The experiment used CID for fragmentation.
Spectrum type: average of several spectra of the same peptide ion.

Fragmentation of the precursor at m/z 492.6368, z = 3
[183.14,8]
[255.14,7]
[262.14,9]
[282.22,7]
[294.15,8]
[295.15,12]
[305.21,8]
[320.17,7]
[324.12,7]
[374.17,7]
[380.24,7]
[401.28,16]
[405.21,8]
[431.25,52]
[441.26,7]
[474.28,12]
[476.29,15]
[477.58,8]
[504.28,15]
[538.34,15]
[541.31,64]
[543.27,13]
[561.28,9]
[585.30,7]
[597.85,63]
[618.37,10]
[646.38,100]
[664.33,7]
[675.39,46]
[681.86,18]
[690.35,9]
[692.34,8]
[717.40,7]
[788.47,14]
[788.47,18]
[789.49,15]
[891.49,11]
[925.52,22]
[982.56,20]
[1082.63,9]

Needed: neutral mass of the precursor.
Evaluating 3 × (m/z − 1.00728) gives 1474.889 Da.

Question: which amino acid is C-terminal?
R = arginine.

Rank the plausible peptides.
AIPLVGHLHHLLR - 99%

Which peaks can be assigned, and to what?
- y3, 401.28
- y4, 538.34
- y5, 675.39
- y6, 788.47
- y7, 925.52
- y8, 982.56
- y9^2+, 541.31
- y10^2+, 597.85
- y11^2+, 646.38
- y11^3+, 431.25
- internal VGH, 294.15
- internal PLVGH, 504.28
- y6 isotope, 789.49